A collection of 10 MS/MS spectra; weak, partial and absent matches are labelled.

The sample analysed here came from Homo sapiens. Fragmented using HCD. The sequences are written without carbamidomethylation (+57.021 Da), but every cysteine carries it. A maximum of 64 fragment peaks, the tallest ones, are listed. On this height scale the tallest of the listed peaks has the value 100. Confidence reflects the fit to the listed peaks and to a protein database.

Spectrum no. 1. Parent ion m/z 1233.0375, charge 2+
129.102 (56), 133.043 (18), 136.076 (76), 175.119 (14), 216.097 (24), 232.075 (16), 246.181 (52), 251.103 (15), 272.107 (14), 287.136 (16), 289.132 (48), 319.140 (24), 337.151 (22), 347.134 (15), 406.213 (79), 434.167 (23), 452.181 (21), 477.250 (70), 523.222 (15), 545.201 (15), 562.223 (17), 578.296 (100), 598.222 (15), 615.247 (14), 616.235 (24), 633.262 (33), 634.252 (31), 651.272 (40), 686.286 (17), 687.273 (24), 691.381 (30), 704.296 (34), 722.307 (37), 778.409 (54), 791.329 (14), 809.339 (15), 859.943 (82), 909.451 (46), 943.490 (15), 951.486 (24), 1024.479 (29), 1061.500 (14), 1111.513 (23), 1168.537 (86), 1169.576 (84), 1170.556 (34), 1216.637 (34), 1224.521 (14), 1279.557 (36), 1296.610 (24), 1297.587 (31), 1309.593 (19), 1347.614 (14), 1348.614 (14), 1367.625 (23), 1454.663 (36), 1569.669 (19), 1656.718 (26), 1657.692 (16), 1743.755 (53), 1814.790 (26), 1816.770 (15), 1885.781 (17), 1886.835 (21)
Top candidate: GGSYSQAASSDSAQGSDMSLTACKV [almost certain, 99%]
Mods: only the fixed ones; Order taken from the database: G1-S5, Q6-A7, A13-Q14, K24-V25
Peak labels:
129.102 (56) <?>, 133.043 (18) <imm. C(cam)>, 136.076 (76) <imm. Y>, 175.119 (14) <?>, 216.097 (24) <int. SQ>, 232.075 (16) <int. AC>, 246.181 (52) <y2+>, 251.103 (15) <int. SY>, 272.107 (14) <?>, 287.136 (16) <int. SQA>, 289.132 (48) <int. CK>, 319.140 (24) <?>, 337.151 (22) <?>, 347.134 (15) <b4-H2O+>, 406.213 (79) <y3+>, 434.167 (23) <b5-H2O+>, 452.181 (21) <b5+>, 477.250 (70) <y4+>, 523.222 (15) <?>, 545.201 (15) <?>, 562.223 (17) <b6-H2O+>, 578.296 (100) <y5+>, 598.222 (15) <?>, 615.247 (14) <?>, 616.235 (24) <?>, 633.262 (33) <b7-H2O+>, 634.252 (31) <b7-NH3+>, 651.272 (40) <b7+>, 686.286 (17) <?>, 687.273 (24) <?>, 691.381 (30) <y6+>, 704.296 (34) <b8-H2O+>, 722.307 (37) <b8+>, 778.409 (54) <y7+>, 791.329 (14) <b9-H2O+>, 809.339 (15) <b9+>, 859.943 (82) <?>, 909.451 (46) <y8+>, 943.490 (15) <?>, 951.486 (24) <?>, 1024.479 (29) <y9+>, 1061.500 (14) <?>, 1111.513 (23) <y10+>, 1168.537 (86) <y11+>, 1169.576 (84) <?>, 1170.556 (34) <?>, 1216.637 (34) <?>, 1224.521 (14) <p-NH3++>, 1279.557 (36) <y12-NH3+>, 1296.610 (24) <?>, 1297.587 (31) <?>, 1309.593 (19) <?>, 1347.614 (14) <?>, 1348.614 (14) <?>, 1367.625 (23) <y13+>, 1454.663 (36) <y14+>, 1569.669 (19) <y15+>, 1656.718 (26) <y16+>, 1657.692 (16) <?>, 1743.755 (53) <y17+>, 1814.790 (26) <y18+>, 1816.770 (15) <?>, 1885.781 (17) <?>, 1886.835 (21) <?>

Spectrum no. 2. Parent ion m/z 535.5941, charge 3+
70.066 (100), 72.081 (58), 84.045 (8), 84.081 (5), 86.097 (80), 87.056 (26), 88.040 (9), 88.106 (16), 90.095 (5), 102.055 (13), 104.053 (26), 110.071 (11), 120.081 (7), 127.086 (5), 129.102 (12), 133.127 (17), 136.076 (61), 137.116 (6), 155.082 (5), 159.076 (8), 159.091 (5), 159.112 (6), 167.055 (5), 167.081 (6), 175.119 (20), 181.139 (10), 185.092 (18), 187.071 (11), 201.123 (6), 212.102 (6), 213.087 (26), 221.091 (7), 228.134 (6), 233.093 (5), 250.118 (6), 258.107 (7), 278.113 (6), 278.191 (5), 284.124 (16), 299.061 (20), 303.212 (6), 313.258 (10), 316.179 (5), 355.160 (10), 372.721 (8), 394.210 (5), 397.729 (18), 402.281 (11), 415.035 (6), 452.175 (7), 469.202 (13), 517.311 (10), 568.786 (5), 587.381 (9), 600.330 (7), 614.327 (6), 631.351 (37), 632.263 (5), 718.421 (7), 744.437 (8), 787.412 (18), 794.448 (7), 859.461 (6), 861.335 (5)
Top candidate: PDAANYNDINDVKR [almost certain, 99%]
Mods: none; Order taken from the database: P1-D2
Peak labels:
70.066 (100) <imm. P>, 72.081 (58) <imm. V>, 84.045 (8) <?>, 84.081 (5) <imm. K-NH3>, 86.097 (80) <imm. L/I>, 87.056 (26) <imm. N>, 88.040 (9) <imm. D>, 88.106 (16) <?>, 90.095 (5) <?>, 102.055 (13) <?>, 104.053 (26) <?>, 110.071 (11) <?>, 120.081 (7) <?>, 127.086 (5) <?>, 129.102 (12) <?>, 133.127 (17) <?>, 136.076 (61) <imm. Y>, 137.116 (6) <?>, 155.082 (5) <?>, 159.076 (8) <int. DA-CO>, 159.091 (5) <?>, 159.112 (6) <?>, 167.055 (5) <?>, 167.081 (6) <?>, 175.119 (20) <y1+>, 181.139 (10) <?>, 185.092 (18) <a2+>, 187.071 (11) <int. DA>, 201.123 (6) <?>, 212.102 (6) <?>, 213.087 (26) <b2+>, 221.091 (7) <?>, 228.134 (6) <int. IN>, 233.093 (5) <?>, 250.118 (6) <int. NY-CO>, 258.107 (7) <int. DAA>, 278.113 (6) <int. NY>, 278.191 (5) <?>, 284.124 (16) <b3+>, 299.061 (20) <?>, 303.212 (6) <y2+>, 313.258 (10) <?>, 316.179 (5) <y5++>, 355.160 (10) <b4+>, 372.721 (8) <y6++>, 394.210 (5) <?>, 397.729 (18) <?>, 402.281 (11) <y3+>, 415.035 (6) <?>, 452.175 (7) <b5-NH3+>, 469.202 (13) <b5+>, 517.311 (10) <y4+>, 568.786 (5) <y9++>, 587.381 (9) <?>, 600.330 (7) <?>, 614.327 (6) <y5-NH3+>, 631.351 (37) <y5+>, 632.263 (5) <b6+>, 718.421 (7) <?>, 744.437 (8) <y6+>, 787.412 (18) <?>, 794.448 (7) <?>, 859.461 (6) <y7+>, 861.335 (5) <b8+>

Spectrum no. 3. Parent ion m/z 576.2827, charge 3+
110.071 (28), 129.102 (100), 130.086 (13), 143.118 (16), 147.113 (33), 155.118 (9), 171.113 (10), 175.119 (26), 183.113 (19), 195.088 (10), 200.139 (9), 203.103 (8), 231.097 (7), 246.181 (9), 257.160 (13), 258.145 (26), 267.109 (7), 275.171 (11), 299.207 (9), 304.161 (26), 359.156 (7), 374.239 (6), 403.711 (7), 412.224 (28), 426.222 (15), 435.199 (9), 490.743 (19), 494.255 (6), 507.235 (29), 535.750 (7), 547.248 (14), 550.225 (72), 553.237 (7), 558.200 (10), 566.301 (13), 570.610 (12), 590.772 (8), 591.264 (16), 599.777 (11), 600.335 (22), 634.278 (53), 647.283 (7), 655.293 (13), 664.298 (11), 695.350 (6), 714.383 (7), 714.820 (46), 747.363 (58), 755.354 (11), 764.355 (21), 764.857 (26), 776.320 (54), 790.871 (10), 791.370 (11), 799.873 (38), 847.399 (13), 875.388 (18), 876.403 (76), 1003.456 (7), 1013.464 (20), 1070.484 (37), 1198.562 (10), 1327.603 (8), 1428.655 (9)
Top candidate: KAVTEQGHELSNEER [almost certain, 99%]
Mods: none; Order taken from the database: N12-E13
Peak labels:
110.071 (28) <imm. H>, 129.102 (100) <?>, 130.086 (13) <?>, 143.118 (16) <int. AV-CO>, 147.113 (33) <?>, 155.118 (9) <?>, 171.113 (10) <int. AV>, 175.119 (26) <y1+>, 183.113 (19) <b2-NH3+>, 195.088 (10) <int. GH>, 200.139 (9) <b2+>, 203.103 (8) <int. TE-CO>, 231.097 (7) <int. TE>, 246.181 (9) <?>, 257.160 (13) <?>, 258.145 (26) <?>, 267.109 (7) <int. HE>, 275.171 (11) <?>, 299.207 (9) <b3+>, 304.161 (26) <y2+>, 359.156 (7) <int. TEQ>, 374.239 (6) <?>, 403.711 (7) <?>, 412.224 (28) <?>, 426.222 (15) <b8++>, 435.199 (9) <?>, 490.743 (19) <b9++>, 494.255 (6) <?>, 507.235 (29) <y8++>, 535.750 (7) <y9++>, 547.248 (14) <y4+>, 550.225 (72) <?>, 553.237 (7) <?>, 558.200 (10) <?>, 566.301 (13) <?>, 570.610 (12) <p-NH3+++>, 590.772 (8) <y10-H2O++>, 591.264 (16) <y10-NH3++>, 599.777 (11) <y10++>, 600.335 (22) <?>, 634.278 (53) <y5+>, 647.283 (7) <?>, 655.293 (13) <y11-H2O++>, 664.298 (11) <y11++>, 695.350 (6) <?>, 714.383 (7) <b7+>, 714.820 (46) <y12++>, 747.363 (58) <y6+>, 755.354 (11) <y13-H2O++>, 764.355 (21) <y13++>, 764.857 (26) <y13++ isotope>, 776.320 (54) <?>, 790.871 (10) <y14-H2O++>, 791.370 (11) <y14-H2O++ isotope>, 799.873 (38) <y14++>, 847.399 (13) <?>, 875.388 (18) <?>, 876.403 (76) <y7+>, 1003.456 (7) <?>, 1013.464 (20) <y8+>, 1070.484 (37) <y9+>, 1198.562 (10) <?>, 1327.603 (8) <?>, 1428.655 (9) <?>

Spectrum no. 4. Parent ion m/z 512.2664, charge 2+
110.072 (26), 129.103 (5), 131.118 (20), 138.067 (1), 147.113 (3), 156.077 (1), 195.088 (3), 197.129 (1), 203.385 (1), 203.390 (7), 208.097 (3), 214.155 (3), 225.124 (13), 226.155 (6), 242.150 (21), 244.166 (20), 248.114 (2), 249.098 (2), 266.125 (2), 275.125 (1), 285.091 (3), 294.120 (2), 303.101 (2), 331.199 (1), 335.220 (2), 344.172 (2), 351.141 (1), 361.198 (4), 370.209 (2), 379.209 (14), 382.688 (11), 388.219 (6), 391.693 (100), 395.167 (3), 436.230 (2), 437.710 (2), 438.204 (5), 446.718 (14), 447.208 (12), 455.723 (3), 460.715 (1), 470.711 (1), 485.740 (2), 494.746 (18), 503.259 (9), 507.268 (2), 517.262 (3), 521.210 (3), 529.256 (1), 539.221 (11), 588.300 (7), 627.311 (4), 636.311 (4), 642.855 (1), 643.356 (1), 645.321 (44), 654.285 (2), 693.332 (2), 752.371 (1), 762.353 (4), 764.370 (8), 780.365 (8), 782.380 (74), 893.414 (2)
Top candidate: LQHGAEGSPK [almost certain, 99%]
Mods: none; Order taken from the database: none
Peak labels:
110.072 (26) <imm. H>, 129.103 (5) <y1-H2O+>, 131.118 (20) <?>, 138.067 (1) <?>, 147.113 (3) <y1+>, 156.077 (1) <?>, 195.088 (3) <int. HG>, 197.129 (1) <?>, 203.385 (1) <?>, 203.390 (7) <?>, 208.097 (3) <?>, 214.155 (3) <a2+>, 225.124 (13) <b2-NH3+>, 226.155 (6) <y2-H2O+>, 242.150 (21) <b2+>, 244.166 (20) <y2+>, 248.114 (2) <?>, 249.098 (2) <?>, 266.125 (2) <int. QH>, 275.125 (1) <?>, 285.091 (3) <?>, 294.120 (2) <?>, 303.101 (2) <?>, 331.199 (1) <y3+>, 335.220 (2) <?>, 344.172 (2) <?>, 351.141 (1) <?>, 361.198 (4) <b3-H2O+>, 370.209 (2) <y4-H2O+>, 379.209 (14) <b3+>, 382.688 (11) <y8-H2O++>, 388.219 (6) <y4+>, 391.693 (100) <y8++>, 395.167 (3) <int. HGAE>, 436.230 (2) <b4+>, 437.710 (2) <?>, 438.204 (5) <?>, 446.718 (14) <y9-H2O++>, 447.208 (12) <y9-NH3++>, 455.723 (3) <y9++>, 460.715 (1) <?>, 470.711 (1) <?>, 485.740 (2) <?>, 494.746 (18) <?>, 503.259 (9) <p-H2O++>, 507.268 (2) <b5+>, 517.262 (3) <y5+>, 521.210 (3) <?>, 529.256 (1) <?>, 539.221 (11) <?>, 588.300 (7) <y6+>, 627.311 (4) <y7-H2O+>, 636.311 (4) <b6+>, 642.855 (1) <?>, 643.356 (1) <?>, 645.321 (44) <y7+>, 654.285 (2) <?>, 693.332 (2) <b7+>, 752.371 (1) <a8+>, 762.353 (4) <b8-H2O+>, 764.370 (8) <y8-H2O+>, 780.365 (8) <b8+>, 782.380 (74) <y8+>, 893.414 (2) <y9-NH3+>

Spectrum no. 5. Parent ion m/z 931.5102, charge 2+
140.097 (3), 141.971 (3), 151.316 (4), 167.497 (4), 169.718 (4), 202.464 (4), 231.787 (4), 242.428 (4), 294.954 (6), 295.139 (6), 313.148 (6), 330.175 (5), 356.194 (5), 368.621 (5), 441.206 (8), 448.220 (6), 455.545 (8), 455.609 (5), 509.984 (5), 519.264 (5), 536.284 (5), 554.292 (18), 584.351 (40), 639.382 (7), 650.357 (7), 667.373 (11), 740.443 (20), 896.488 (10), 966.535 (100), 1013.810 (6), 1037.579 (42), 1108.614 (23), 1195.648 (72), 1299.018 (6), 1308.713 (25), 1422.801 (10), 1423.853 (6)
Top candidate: GPSAQLLSAAPEGVPLAQR [almost certain, 99%]
Mods: none; Order taken from the database: G1-A4, P11-E12, G13-V14, P15-R19
Peak labels:
140.097 (3) <?>, 141.971 (3) <?>, 151.316 (4) <?>, 167.497 (4) <?>, 169.718 (4) <?>, 202.464 (4) <?>, 231.787 (4) <?>, 242.428 (4) <?>, 294.954 (6) <?>, 295.139 (6) <b4-H2O+>, 313.148 (6) <b4+>, 330.175 (5) <?>, 356.194 (5) <?>, 368.621 (5) <?>, 441.206 (8) <b5+>, 448.220 (6) <?>, 455.545 (8) <?>, 455.609 (5) <?>, 509.984 (5) <?>, 519.264 (5) <?>, 536.284 (5) <b6-H2O+>, 554.292 (18) <b6+>, 584.351 (40) <y5+>, 639.382 (7) <a7+>, 650.357 (7) <b7-NH3+>, 667.373 (11) <b7+>, 740.443 (20) <y7+>, 896.488 (10) <b10+>, 966.535 (100) <y9+>, 1013.810 (6) <?>, 1037.579 (42) <y10+>, 1108.614 (23) <y11+>, 1195.648 (72) <y12+>, 1299.018 (6) <?>, 1308.713 (25) <y13+>, 1422.801 (10) <?>, 1423.853 (6) <?>

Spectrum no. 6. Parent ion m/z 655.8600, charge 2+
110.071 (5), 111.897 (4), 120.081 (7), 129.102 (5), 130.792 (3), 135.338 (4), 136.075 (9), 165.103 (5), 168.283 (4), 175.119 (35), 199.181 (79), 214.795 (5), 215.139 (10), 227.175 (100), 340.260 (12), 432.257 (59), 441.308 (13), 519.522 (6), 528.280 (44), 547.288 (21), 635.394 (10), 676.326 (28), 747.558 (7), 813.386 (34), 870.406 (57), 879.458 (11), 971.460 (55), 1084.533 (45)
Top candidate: LLLTGHEDGTVR [highly likely, 90%]
Mods: none; Order taken from the database: G9-V11
Peak labels:
110.071 (5) <imm. H>, 111.897 (4) <?>, 120.081 (7) <?>, 129.102 (5) <?>, 130.792 (3) <?>, 135.338 (4) <?>, 136.075 (9) <?>, 165.103 (5) <?>, 168.283 (4) <?>, 175.119 (35) <y1+>, 199.181 (79) <a2+>, 214.795 (5) <?>, 215.139 (10) <int. LT>, 227.175 (100) <b2+>, 340.260 (12) <b3+>, 432.257 (59) <y4+>, 441.308 (13) <b4+>, 519.522 (6) <?>, 528.280 (44) <?>, 547.288 (21) <y5+>, 635.394 (10) <b6+>, 676.326 (28) <y6+>, 747.558 (7) <?>, 813.386 (34) <y7+>, 870.406 (57) <y8+>, 879.458 (11) <b8+>, 971.460 (55) <y9+>, 1084.533 (45) <y10+>

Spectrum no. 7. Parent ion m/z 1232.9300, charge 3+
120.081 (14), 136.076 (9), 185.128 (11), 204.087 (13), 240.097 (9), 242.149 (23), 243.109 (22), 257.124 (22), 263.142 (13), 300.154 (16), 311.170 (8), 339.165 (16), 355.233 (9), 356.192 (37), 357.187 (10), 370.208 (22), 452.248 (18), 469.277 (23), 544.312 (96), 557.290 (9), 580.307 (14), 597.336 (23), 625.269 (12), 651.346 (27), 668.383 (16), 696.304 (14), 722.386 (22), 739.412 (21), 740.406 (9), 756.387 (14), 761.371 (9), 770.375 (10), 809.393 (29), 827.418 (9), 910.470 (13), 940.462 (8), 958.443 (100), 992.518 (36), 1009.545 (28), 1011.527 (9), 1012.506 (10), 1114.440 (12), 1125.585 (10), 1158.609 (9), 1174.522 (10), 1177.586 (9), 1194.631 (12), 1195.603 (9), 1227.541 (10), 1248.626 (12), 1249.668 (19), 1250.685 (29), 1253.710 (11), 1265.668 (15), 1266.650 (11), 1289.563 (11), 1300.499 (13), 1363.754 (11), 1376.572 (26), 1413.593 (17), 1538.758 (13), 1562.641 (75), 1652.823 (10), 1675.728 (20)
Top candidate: QNLLQAAGNVGQASGELLQQIGESDTDPHFQDALM isolated at M+1 [more likely than not, 70%]; alternatively QNLLQAAGNVGQ[Deamidated]ASGELLQQIGESDTDPHFQDALM [less likely, 15%]
Peak labels for the leading candidate:
120.081 (14) <imm. F>, 136.076 (9) <?>, 185.128 (11) <int. AL>, 204.087 (13) <?>, 240.097 (9) <?>, 242.149 (23) <int. LQ>, 243.109 (22) <b2+>, 257.124 (22) <int. QQ>, 263.142 (13) <y2+>, 300.154 (16) <int. GEL>, 311.170 (8) <?>, 339.165 (16) <b3-NH3+>, 355.233 (9) <int. LLQ>, 356.192 (37) <b3+>, 357.187 (10) <?>, 370.208 (22) <int. LQQ>, 452.248 (18) <b4-NH3+>, 469.277 (23) <b4+>, 544.312 (96) <?>, 557.290 (9) <?>, 580.307 (14) <b5-NH3+>, 597.336 (23) <b5+>, 625.269 (12) <int. PHFQD>, 651.346 (27) <b6-NH3+>, 668.383 (16) <b6+>, 696.304 (14) <?>, 722.386 (22) <b7-NH3+>, 739.412 (21) <b7+>, 740.406 (9) <?>, 756.387 (14) <?>, 761.371 (9) <?>, 770.375 (10) <?>, 809.393 (29) <?>, 827.418 (9) <?>, 910.470 (13) <b9+>, 940.462 (8) <?>, 958.443 (100) <y8+>, 992.518 (36) <b10-NH3+>, 1009.545 (28) <b10+>, 1011.527 (9) <?>, 1012.506 (10) <?>, 1114.440 (12) <?>, 1125.585 (10) <?>, 1158.609 (9) <?>, 1174.522 (10) <y10+>, 1177.586 (9) <b12-NH3+>, 1194.631 (12) <b12+>, 1195.603 (9) <?>, 1227.541 (10) <?>, 1248.626 (12) <b13-NH3+>, 1249.668 (19) <?>, 1250.685 (29) <?>, 1253.710 (11) <?>, 1265.668 (15) <b13+>, 1266.650 (11) <?>, 1289.563 (11) <y11+>, 1300.499 (13) <?>, 1363.754 (11) <?>, 1376.572 (26) <y12+>, 1413.593 (17) <?>, 1538.758 (13) <b16+>, 1562.641 (75) <y14+>, 1652.823 (10) <?>, 1675.728 (20) <y15+>

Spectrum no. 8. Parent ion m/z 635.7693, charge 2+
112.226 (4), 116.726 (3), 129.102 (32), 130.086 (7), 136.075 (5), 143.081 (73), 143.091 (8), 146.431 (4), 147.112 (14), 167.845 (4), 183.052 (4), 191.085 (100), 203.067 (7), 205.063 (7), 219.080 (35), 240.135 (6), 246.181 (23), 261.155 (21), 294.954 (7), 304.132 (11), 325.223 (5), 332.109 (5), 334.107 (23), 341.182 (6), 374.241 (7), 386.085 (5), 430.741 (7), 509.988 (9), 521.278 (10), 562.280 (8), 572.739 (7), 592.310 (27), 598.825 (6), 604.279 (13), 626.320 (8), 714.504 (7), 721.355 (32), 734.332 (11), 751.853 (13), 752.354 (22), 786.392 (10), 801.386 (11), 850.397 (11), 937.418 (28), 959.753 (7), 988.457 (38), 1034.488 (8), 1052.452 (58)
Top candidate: SMDSEEAM[Oxidation]INK [almost certain, 99%]
Mods: oxidation on M8; Order taken from the database: S1-M2
Peak labels:
112.226 (4) <?>, 116.726 (3) <?>, 129.102 (32) <y1-H2O+>, 130.086 (7) <y1-NH3+>, 136.075 (5) <?>, 143.081 (73) <?>, 143.091 (8) <?>, 146.431 (4) <?>, 147.112 (14) <y1+>, 167.845 (4) <?>, 183.052 (4) <?>, 191.085 (100) <a2+>, 203.067 (7) <int. DS>, 205.063 (7) <?>, 219.080 (35) <b2+>, 240.135 (6) <?>, 246.181 (23) <?>, 261.155 (21) <y2+>, 294.954 (7) <?>, 304.132 (11) <?>, 325.223 (5) <?>, 332.109 (5) <int. DSE>, 334.107 (23) <b3+>, 341.182 (6) <?>, 374.241 (7) <y3+>, 386.085 (5) <?>, 430.741 (7) <?>, 509.988 (9) <?>, 521.278 (10) <y4+>, 562.280 (8) <?>, 572.739 (7) <?>, 592.310 (27) <y5+>, 598.825 (6) <?>, 604.279 (13) <?>, 626.320 (8) <?>, 714.504 (7) <?>, 721.355 (32) <y6+>, 734.332 (11) <?>, 751.853 (13) <?>, 752.354 (22) <?>, 786.392 (10) <?>, 801.386 (11) <?>, 850.397 (11) <y7+>, 937.418 (28) <y8+>, 959.753 (7) <?>, 988.457 (38) <y9-CH4SO+>, 1034.488 (8) <?>, 1052.452 (58) <y9+>

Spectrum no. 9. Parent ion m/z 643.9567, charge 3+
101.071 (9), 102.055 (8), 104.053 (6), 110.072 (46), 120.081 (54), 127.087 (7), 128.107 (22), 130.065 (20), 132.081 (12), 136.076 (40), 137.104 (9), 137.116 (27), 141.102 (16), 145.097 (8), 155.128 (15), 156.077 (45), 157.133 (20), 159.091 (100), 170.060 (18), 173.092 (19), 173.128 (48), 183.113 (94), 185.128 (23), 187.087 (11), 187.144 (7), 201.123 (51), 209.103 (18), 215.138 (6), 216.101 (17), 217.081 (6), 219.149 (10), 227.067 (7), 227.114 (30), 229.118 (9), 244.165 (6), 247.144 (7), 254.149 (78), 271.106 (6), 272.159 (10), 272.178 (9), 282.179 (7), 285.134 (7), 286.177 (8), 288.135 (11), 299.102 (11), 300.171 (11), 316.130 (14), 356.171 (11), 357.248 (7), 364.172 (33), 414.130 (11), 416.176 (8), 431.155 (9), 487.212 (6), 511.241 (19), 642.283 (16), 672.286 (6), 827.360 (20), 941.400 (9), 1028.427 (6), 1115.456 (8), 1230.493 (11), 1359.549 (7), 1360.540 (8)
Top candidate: VTALWEDSSNGQMFHAH [almost certain, 99%]
Mods: none; Order taken from the database: V1-T2, L4-W5, G11-Q12
Peak labels:
101.071 (9) <imm. Q>, 102.055 (8) <imm. E>, 104.053 (6) <imm. M>, 110.072 (46) <imm. H>, 120.081 (54) <imm. F>, 127.087 (7) <?>, 128.107 (22) <?>, 130.065 (20) <?>, 132.081 (12) <?>, 136.076 (40) <?>, 137.104 (9) <?>, 137.116 (27) <?>, 141.102 (16) <?>, 145.097 (8) <int. TA-CO>, 155.128 (15) <?>, 156.077 (45) <y1+>, 157.133 (20) <int. AL-CO>, 159.091 (100) <imm. W>, 170.060 (18) <?>, 173.092 (19) <int. TA>, 173.128 (48) <a2+>, 183.113 (94) <b2-H2O+>, 185.128 (23) <int. AL>, 187.087 (11) <?>, 187.144 (7) <?>, 201.123 (51) <b2+>, 209.103 (18) <y2-H2O+>, 215.138 (6) <?>, 216.101 (17) <?>, 217.081 (6) <?>, 219.149 (10) <?>, 227.067 (7) <?>, 227.114 (30) <y2+>, 229.118 (9) <?>, 244.165 (6) <a3+>, 247.144 (7) <?>, 254.149 (78) <b3-H2O+>, 271.106 (6) <?>, 272.159 (10) <b3+>, 272.178 (9) <int. LW-CO>, 282.179 (7) <?>, 285.134 (7) <int. FH>, 286.177 (8) <int. TAL>, 288.135 (11) <int. WE-CO>, 299.102 (11) <?>, 300.171 (11) <int. LW>, 316.130 (14) <int. WE>, 356.171 (11) <int. FHA>, 357.248 (7) <?>, 364.172 (33) <y3+>, 414.130 (11) <?>, 416.176 (8) <int. MFH>, 431.155 (9) <int. WED>, 487.212 (6) <int. MFHA>, 511.241 (19) <y4+>, 642.283 (16) <y5+>, 672.286 (6) <?>, 827.360 (20) <y7+>, 941.400 (9) <y8+>, 1028.427 (6) <y9+>, 1115.456 (8) <y10+>, 1230.493 (11) <y11+>, 1359.549 (7) <y12+>, 1360.540 (8) <?>

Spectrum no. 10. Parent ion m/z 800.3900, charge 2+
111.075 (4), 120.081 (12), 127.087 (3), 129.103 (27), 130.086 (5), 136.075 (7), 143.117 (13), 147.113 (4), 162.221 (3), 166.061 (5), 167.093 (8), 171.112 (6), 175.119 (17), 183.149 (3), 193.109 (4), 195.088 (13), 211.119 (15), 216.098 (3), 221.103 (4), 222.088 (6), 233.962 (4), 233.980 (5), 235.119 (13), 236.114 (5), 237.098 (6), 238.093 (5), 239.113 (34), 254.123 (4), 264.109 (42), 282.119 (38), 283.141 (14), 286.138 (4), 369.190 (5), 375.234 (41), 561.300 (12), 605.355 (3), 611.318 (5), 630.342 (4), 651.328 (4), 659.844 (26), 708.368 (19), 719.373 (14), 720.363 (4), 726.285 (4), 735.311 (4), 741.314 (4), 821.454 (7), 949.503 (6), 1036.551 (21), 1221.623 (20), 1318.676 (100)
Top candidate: [Carbamyl]-THPGQSQLFADLSR [highly likely, 90%]
Mods: carbamylation on the N-terminus; Order taken from the database: T1-H2, G4-Q5, A10-D11, L12-S13
Peak labels:
111.075 (4) <?>, 120.081 (12) <imm. F>, 127.087 (3) <?>, 129.103 (27) <?>, 130.086 (5) <?>, 136.075 (7) <?>, 143.117 (13) <?>, 147.113 (4) <?>, 162.221 (3) <?>, 166.061 (5) <?>, 167.093 (8) <?>, 171.112 (6) <?>, 175.119 (17) <y1+>, 183.149 (3) <?>, 193.109 (4) <?>, 195.088 (13) <?>, 211.119 (15) <?>, 216.098 (3) <int. QS>, 221.103 (4) <?>, 222.088 (6) <?>, 233.962 (4) <?>, 233.980 (5) <?>, 235.119 (13) <int. HP>, 236.114 (5) <?>, 237.098 (6) <?>, 238.093 (5) <?>, 239.113 (34) <?>, 254.123 (4) <a2+>, 264.109 (42) <b2-H2O+>, 282.119 (38) <b2+>, 283.141 (14) <int. PGQ>, 286.138 (4) <?>, 369.190 (5) <?>, 375.234 (41) <y3+>, 561.300 (12) <y5+>, 605.355 (3) <?>, 611.318 (5) <y11++>, 630.342 (4) <?>, 651.328 (4) <y12-NH3++>, 659.844 (26) <y12++>, 708.368 (19) <y6+>, 719.373 (14) <y13-H2O++>, 720.363 (4) <?>, 726.285 (4) <?>, 735.311 (4) <?>, 741.314 (4) <?>, 821.454 (7) <y7+>, 949.503 (6) <y8+>, 1036.551 (21) <y9+>, 1221.623 (20) <y11+>, 1318.676 (100) <y12+>